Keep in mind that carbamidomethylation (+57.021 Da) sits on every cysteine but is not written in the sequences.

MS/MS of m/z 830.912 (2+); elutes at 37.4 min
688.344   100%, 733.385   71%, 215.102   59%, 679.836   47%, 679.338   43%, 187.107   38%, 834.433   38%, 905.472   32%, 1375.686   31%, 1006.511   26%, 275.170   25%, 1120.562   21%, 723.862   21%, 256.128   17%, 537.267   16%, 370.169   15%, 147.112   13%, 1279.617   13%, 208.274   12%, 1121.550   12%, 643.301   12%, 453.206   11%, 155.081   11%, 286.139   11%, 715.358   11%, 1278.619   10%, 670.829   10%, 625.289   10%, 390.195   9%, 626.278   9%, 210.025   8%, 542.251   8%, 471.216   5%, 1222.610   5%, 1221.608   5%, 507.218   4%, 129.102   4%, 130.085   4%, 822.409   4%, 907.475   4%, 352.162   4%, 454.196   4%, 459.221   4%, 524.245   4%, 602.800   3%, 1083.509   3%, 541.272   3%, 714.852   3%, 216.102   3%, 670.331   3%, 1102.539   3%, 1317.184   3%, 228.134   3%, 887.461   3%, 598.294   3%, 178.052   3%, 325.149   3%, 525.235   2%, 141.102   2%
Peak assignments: 688.344 y14++, 733.385 y7+, 215.102 b2+, 679.836 y14-NH3++, 679.338 y14-H2O++, 187.107 a2+, 834.433 y8+, 905.472 y9+, 1375.686 y14+, 1006.511 y10+, 275.170 y3+, 1120.562 y11+, 723.862 y15++, 256.128 int(PGT), 537.267 y5+, 370.169 int(PGTN), 147.112 y1+, 1279.617 y13+ 13C, 155.081 int(PG), 286.139 b3+, 715.358 y15-NH3++, 1278.619 y13+, 390.195 y4+, 542.251 int(PGTNTA), 471.216 int(PGTNT), 1222.610 y12+ 13C, 1221.608 y12+, 129.102 y1-H2O+, 130.085 y1-NH3+, 459.221 int(PVFD), 602.800 y12-NH3++, 714.852 y15-H2O++, 1102.539 y11-H2O+, 887.461 y9-H2O+
Candidate: DVAPGTNTATPVFDGAK (confidence 99%)
Modifications: none; Explained intensity: 84%; Source protein: DNA-directed RNA polymerase subunit beta (rpoB, Q9L637); Species: Amycolatopsis mediterranei; Order not fixed by the main ion series: D1-V2, P11-V12, G15-A16

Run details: The material is from Amycolatopsis mediterranei S699. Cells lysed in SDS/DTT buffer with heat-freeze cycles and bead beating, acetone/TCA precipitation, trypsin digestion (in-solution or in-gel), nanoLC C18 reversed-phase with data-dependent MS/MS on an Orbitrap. Experimental condition: material: cells. Proteolysis was carried out with trypsin. The instrument in this experiment was Q Exactive.